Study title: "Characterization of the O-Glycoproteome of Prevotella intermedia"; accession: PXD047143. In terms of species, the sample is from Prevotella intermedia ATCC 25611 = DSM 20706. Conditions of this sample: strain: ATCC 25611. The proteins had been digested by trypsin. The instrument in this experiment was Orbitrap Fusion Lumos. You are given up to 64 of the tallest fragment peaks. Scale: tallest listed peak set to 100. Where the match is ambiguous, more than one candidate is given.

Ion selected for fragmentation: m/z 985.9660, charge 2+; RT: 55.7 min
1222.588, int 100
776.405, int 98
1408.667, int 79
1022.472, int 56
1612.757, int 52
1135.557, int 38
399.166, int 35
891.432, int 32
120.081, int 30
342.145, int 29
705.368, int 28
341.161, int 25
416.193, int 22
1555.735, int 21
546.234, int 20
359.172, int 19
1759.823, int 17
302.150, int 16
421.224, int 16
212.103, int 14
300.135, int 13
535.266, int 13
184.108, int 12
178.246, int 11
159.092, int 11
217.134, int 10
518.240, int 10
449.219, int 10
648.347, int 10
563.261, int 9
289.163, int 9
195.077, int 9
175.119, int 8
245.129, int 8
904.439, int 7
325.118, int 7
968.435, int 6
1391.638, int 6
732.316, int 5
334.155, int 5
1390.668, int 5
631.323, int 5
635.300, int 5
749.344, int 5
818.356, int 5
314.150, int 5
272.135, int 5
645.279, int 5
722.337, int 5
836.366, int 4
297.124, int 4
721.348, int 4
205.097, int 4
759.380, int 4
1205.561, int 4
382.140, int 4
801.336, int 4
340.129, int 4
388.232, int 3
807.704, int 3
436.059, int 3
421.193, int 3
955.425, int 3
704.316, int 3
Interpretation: NPFGFWSIMDAGPYVNR, 0.99
Modified residues: none; Precursor mass error: +1.5 ppm; Intensity explained: 90%; Cleavages seen: 14 of 16; Neutral mass: 1969.917 Da
Assignments:
175.119,y1+
289.163,y2+
388.232,y3+
648.347,y5+
705.368,y6+
776.405,y7+
891.432,y8+
1022.472,y9+
1135.557,y10+
1222.588,y11+
1408.667,y12+
1555.735,y13+
1612.757,y14+
1759.823,y15+
212.103,b2+
359.172,b3+
416.193,b4+
563.261,b5+
749.344,b6+
836.366,b7+
272.135,y2-NH3+
631.323,y5-NH3+
759.380,y7-NH3+
1205.561,y11-NH3+
1390.668,y12-H2O+
1391.638,y12-NH3+
195.077,b2-NH3+
341.161,b3-H2O+
342.145,b3-NH3+
399.166,b4-NH3+
546.234,b5-NH3+
732.316,b6-NH3+
818.356,b7-H2O+
184.108,a2+
535.266,a5+
721.348,a6+
205.097,FG internal
217.134,PF-CO internal
245.129,PF internal
302.150,PFG internal
334.155,FW internal
449.219,PFGF internal
518.240,WSIM internal
635.300,PFGFW internal
120.081,immonium F
159.092,immonium W